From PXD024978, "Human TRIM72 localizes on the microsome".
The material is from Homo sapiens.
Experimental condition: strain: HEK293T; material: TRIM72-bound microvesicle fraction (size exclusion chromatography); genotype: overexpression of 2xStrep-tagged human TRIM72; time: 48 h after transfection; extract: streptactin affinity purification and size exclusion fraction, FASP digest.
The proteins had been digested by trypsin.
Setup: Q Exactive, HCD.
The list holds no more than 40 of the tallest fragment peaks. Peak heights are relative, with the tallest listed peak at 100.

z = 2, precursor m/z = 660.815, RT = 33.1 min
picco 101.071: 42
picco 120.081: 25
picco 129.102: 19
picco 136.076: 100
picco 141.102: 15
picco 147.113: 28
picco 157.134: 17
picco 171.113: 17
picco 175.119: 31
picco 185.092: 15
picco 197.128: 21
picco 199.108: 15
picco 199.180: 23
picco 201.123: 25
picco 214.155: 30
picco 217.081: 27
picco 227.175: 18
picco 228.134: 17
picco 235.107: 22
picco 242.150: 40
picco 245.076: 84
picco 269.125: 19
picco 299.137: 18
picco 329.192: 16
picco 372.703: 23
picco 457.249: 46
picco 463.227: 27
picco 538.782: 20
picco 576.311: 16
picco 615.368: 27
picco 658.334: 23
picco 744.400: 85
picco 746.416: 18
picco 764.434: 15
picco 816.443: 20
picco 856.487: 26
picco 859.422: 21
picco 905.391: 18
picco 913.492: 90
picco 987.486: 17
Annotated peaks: 175.12 -> y1 +R, 615.37 -> y5, 816.44 -> y7 +SN, 913.49 -> y8 +P, 457.25 -> y8++, 538.78 -> y9++ +Y, 245.08 -> b2 +DE, 217.08 -> a2, 299.14 -> PSN internal, 136.08 -> immonium Y
Best hit: DEYPSNPMVLR [0.99]
Monoisotopic mass: 1319.6180 Da | Source protein: Cell surface hyaluronidase CEMIP2 (CEMIP2, Q9UHN6) | Location: 1013-1023 | Protein's organism: Homo sapiens | Observed mass: 1319.615 Da | Stretches of unproven order: D1-E2, S5-N6, P7-L10
Another precursor seems to contribute: QLPTPVGAVQQDPALSSNR (3+, m/z 660.02): 242.15 -> b2, 463.23 -> y4, 576.31 -> y5, 744.40 -> y7, 764.43 -> b8, 859.42 -> y8, 987.49 -> y9